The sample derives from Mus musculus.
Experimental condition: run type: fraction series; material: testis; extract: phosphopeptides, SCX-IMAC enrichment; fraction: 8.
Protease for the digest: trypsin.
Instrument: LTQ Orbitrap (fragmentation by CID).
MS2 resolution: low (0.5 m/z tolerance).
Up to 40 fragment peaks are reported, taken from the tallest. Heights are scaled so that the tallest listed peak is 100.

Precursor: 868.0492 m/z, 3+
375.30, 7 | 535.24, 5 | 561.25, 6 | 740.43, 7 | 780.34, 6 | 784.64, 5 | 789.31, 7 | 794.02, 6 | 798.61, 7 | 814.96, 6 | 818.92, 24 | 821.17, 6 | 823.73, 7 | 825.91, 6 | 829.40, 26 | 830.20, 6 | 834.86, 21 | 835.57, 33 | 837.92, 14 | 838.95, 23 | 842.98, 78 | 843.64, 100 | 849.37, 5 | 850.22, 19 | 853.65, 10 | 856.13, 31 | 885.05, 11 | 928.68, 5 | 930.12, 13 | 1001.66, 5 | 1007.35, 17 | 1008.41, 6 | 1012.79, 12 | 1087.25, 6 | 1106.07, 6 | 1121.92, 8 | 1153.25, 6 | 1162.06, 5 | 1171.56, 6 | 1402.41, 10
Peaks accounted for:
375.30 → y3
561.25 → y5
789.31 → b15-H2O++
794.02 → y14++
798.61 → b15++
835.57 → p-H3PO4+++
843.64 → y15++
885.05 → y16-H2O++
928.68 → b18-H3PO4++
1007.35 → y9
1008.41 → y9 13C
1012.79 → b19-H2O++ or b19-NH3++
1087.25 → b11
1121.92 → b22-H3PO4++
1162.06 → b22-H2O++
1402.41 → y12
Likeliest peptide: ERAEDGTGTVAIS(ph)DIEDDSGELSR
Reliability: 0.40
Other possibilities: ERAEDGT(ph)GTVAISDIEDDSGELSR (0.25); ERAEDGTGT(ph)VAISDIEDDSGELSR (0.20)
Source protein: Afadin- and alpha-actinin-binding protein (Ssx2ip, Q8VC66); Position in protein: 301-324; Observed mass: 2601.126 Da